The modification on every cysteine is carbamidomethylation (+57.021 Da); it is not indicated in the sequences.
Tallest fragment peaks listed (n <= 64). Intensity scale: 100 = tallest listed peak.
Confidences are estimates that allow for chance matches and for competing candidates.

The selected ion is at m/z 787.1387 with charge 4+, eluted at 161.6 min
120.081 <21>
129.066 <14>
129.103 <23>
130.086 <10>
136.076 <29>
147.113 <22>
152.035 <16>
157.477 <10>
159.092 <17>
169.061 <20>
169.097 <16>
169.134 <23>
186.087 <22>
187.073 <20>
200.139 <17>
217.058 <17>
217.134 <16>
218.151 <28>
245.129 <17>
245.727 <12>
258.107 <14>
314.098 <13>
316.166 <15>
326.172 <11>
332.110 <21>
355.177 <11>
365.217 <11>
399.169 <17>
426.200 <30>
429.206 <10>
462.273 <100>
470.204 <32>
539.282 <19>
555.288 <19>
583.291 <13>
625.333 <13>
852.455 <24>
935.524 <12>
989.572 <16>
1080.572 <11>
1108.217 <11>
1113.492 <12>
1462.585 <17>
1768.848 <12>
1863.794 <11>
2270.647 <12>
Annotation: 147.113 -> y1 +K; 218.151 -> y2 +A; 365.217 -> y3 +F; 462.273 -> y4 +P; 625.333 -> y5 +Y; 852.455 -> y7 +NL; 186.087 -> b2 +GQ; 129.103 -> y1-H2O; 130.086 -> y1-NH3; 200.139 -> y2-H2O; 169.061 -> b2-NH3; 314.098 -> internal DDT-H2O; 316.166 -> internal PFA; 326.172 -> internal PID; 332.110 -> internal DDT; 120.081 -> immonium F; 136.076 -> immonium Y
Sequence: GQDDTIMEEHDIRPIDMVVVNLYPFAK
How sure: 90%
Other possibilities: none in contention
Elemental formula: C139H217N35O44S2 | Intensity explained: 47% | Backbone bonds with an ion: 7 of 26 | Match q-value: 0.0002 | Observed mass: 3144.526 Da

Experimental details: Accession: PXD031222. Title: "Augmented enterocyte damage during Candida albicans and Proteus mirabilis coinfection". Species in the dataset: Candida albicans and Proteus mirabilis HI4320. Sample details: strain: HI4320; medium: KBM cell culture medium; treatment: none (unconditioned medium); time: 5 h. The sample was digested using trypsin. Instrument of acquisition: Q Exactive HF.